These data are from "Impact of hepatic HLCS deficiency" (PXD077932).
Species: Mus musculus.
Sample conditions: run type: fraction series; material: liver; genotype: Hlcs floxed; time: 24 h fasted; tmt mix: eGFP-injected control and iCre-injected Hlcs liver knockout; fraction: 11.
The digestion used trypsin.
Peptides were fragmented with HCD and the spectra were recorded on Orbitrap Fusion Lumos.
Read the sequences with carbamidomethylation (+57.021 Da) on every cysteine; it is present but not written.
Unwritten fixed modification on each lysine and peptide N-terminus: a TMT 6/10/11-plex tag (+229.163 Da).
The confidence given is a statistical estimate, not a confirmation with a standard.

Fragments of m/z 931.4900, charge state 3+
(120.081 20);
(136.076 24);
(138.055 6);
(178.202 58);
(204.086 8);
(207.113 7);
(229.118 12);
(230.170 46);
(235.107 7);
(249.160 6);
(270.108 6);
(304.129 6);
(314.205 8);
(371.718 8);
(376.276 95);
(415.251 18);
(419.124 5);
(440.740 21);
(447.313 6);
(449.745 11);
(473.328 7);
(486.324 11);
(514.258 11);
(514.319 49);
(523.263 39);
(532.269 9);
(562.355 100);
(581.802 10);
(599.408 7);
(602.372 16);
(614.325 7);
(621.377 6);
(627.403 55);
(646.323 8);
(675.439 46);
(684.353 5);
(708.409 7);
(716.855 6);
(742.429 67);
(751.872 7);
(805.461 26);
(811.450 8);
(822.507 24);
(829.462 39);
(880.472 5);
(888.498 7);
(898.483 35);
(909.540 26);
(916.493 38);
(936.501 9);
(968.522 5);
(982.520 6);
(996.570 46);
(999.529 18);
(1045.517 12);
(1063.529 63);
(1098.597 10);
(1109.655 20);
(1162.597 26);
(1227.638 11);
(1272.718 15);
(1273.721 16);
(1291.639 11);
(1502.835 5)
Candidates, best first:
1. GQVIDSSM(ox)VEGTAYLSSFLWK - 99%
Calculated mass: 2791.4508 Da
Error: -0.9 ppm
Share of listed intensity explained: 74%
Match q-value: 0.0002
Fragment ions:
(120.081 20) immonium F;
(136.076 24) immonium Y;
(138.055 6) ?;
(178.202 58) ?;
(204.086 8) ?;
(207.113 7) int(AY-CO);
(229.118 12) int(ID);
(230.170 46) tag ion;
(235.107 7) int(AY);
(249.160 6) ?;
(270.108 6) ?;
(304.129 6) ?;
(314.205 8) ?;
(371.718 8) ?;
(376.276 95) y1;
(415.251 18) b2;
(419.124 5) ?;
(440.740 21) ?;
(447.313 6) ?;
(449.745 11) ?;
(473.328 7) ?;
(486.324 11) a3;
(514.258 11) ?;
(514.319 49) b3;
(523.263 39) ?;
(532.269 9) ?;
(562.355 100) y2;
(581.802 10) ?;
(599.408 7) a4;
(602.372 16) ?;
(614.325 7) ?;
(621.377 6) ?;
(627.403 55) b4;
(646.323 8) ?;
(675.439 46) y3;
(684.353 5) ?;
(708.409 7) ?;
(716.855 6) ?;
(742.429 67) b5;
(751.872 7) ?;
(805.461 26) ?;
(811.450 8) b6-H2O;
(822.507 24) y4;
(829.462 39) b6;
(880.472 5) ?;
(888.498 7) a7;
(898.483 35) b7-H2O;
(909.540 26) y5;
(916.493 38) b7;
(936.501 9) ?;
(968.522 5) ?;
(982.520 6) ?;
(996.570 46) y6;
(999.529 18) b8-CH4SO;
(1045.517 12) b8-H2O;
(1063.529 63) b8;
(1098.597 10) b9-CH4SO;
(1109.655 20) y7;
(1162.597 26) b9;
(1227.638 11) b10-CH4SO;
(1272.718 15) y8;
(1273.721 16) y8 M+1;
(1291.639 11) b10;
(1502.835 5) ?